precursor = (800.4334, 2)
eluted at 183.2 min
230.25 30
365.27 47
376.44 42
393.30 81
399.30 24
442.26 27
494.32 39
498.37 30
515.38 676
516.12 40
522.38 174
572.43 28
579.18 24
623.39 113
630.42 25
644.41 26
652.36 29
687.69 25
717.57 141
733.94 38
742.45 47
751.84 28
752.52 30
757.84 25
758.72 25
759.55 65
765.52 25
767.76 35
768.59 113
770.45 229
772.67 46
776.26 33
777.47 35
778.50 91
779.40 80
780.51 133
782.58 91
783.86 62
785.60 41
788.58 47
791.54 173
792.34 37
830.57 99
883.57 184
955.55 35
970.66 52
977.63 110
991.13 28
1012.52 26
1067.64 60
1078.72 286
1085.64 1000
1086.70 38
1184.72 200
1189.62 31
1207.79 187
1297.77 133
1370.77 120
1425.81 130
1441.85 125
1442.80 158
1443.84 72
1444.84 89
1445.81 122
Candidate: (+229.16)-YETFISDVLQR - near certain, 99%
Chemical formula: C70[13C]4H115N16[15N]O22
Source protein: Protein UXT (UXT, Q9UBK9)
Location: 20-30
Taxon: Homo sapiens
Precursor neutral mass: 1598.852 Da
Residues the ladder does not order: none
Interpreted peaks:
515.38  y4
630.42  y5
717.57  y6
830.57  y7
977.63  y8
1078.72  y9
1207.79  y10
393.30  b1
522.38  b2
623.39  b3
770.45  b4
883.57  b5
970.66  b6
1085.64  b7
1184.72  b8
1297.77  b9
1425.81  b10
399.30  y3-NH3
498.37  y4-NH3
1189.62  y10-H2O
752.52  b4-H2O
1067.64  b7-H2O
365.27  a1
494.32  a2
742.45  a4
791.54  precursor-H2O++
1086.70  b7 M+1

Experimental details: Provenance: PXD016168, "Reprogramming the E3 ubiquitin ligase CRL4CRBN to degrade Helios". Sample: Homo sapiens. The sample: run type: fraction series; strain: Jurkat; material: cells; health: T-cell acute lymphoblastic leukemia cell line; time: 4 hours; tmt channels: vehicle (DMSO) x3, ALV1 1 µM, ALV2 1 µM; fraction: 19. The sample was digested using trypsin. Fragmentation: CID; instrument: Orbitrap Fusion Lumos. Fragment masses are of low resolution, good to about 0.5 m/z.